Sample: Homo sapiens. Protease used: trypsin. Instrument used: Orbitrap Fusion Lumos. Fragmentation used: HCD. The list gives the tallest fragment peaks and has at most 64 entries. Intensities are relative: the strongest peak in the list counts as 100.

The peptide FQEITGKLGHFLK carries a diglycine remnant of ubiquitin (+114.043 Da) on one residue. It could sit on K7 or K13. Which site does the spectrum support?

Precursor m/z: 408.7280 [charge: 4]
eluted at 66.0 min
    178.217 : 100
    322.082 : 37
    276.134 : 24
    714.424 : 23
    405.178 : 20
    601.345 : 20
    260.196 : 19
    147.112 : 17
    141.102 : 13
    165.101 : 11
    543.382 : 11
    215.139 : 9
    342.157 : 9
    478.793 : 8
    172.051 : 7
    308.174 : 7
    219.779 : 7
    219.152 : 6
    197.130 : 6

y2 at 260.196, y5 at 601.345 and y6 at 714.424 can be explained by K7 but not by K13. The position is K7, as in FQEITGK(+114.04)LGHFLK.

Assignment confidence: firm, 99%
Peaks accounted for: 147.11 [y1], 260.20 [y2], 601.35 [y5], 714.42 [y6], 478.79 [y7^2], 276.13 [b2], 405.18 [b3], 342.16 [internal-GHF]